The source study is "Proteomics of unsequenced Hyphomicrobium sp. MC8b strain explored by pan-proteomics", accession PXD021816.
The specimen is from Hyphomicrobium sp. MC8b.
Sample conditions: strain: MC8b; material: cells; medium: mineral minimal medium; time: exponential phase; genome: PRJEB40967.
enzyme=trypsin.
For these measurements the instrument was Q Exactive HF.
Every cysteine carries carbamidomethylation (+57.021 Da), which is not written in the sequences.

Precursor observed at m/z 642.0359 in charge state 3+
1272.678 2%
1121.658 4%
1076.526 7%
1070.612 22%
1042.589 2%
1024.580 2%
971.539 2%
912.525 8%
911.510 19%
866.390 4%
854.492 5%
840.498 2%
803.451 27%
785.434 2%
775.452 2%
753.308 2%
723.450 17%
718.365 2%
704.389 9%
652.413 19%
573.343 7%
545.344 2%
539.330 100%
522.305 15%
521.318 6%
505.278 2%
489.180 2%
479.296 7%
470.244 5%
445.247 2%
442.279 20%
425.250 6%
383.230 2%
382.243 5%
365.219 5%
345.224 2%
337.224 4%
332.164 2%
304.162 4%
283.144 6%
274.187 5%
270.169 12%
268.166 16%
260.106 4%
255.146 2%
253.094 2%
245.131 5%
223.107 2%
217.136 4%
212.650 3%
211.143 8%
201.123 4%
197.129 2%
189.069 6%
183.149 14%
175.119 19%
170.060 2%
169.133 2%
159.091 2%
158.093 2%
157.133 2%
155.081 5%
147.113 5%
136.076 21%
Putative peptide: KSLMIMVPLGMAIPPGLR
Reliability: 99%
Calculated monoisotopic mass: 1923.0872 Da | Precursor mass error: -0.7 ppm | Source protein: Invasion associated locus B family protein (HYPDE_30173, N0B2G8) | Order taken from the database: K1-I5, P8-L9, G16-L17
Peak assignments:
| m/z | ion |
|---|---|
| 539.330 | y5 |
| 803.451 | b7 |
| 1070.612 | b10 |
| 442.279 | y4 |
| 175.119 | y1 |
| 911.510 | y9 |
| 652.413 | y6 |
| 723.450 | y7 |
| 268.166 | int(PLG) |
| 522.305 | y5-NH3 |
| 183.149 | int(PL-CO) |
| 270.169 | y5(2+) |
| 704.389 | b6 |
| 211.143 | int(PL) |
| 573.343 | b5 |
| 425.250 | y4-NH3 |
| 189.069 | int(GM) |
| 854.492 | y8 |
| 155.081 | int(PG) |
| 245.131 | int(LM) |
| 470.244 | int(PLGMA) |
| 365.219 | int(IPPG) |
| 1121.658 | y11 |
| 217.136 | int(LM-CO) |
| 201.123 | int(SL) |
| 260.106 | int(GMA) |
| 332.164 | int(SLM) |
| 445.247 | int(SLMI) |
| 197.129 | int(VP) |
| 1272.678 | b12 |
| 158.093 | y1-NH3 |
| 545.344 | a5 |
| 345.224 | y3 |
| 785.434 | b7-H2O |
| 169.133 | int(VP-CO) |
| 775.452 | a7 |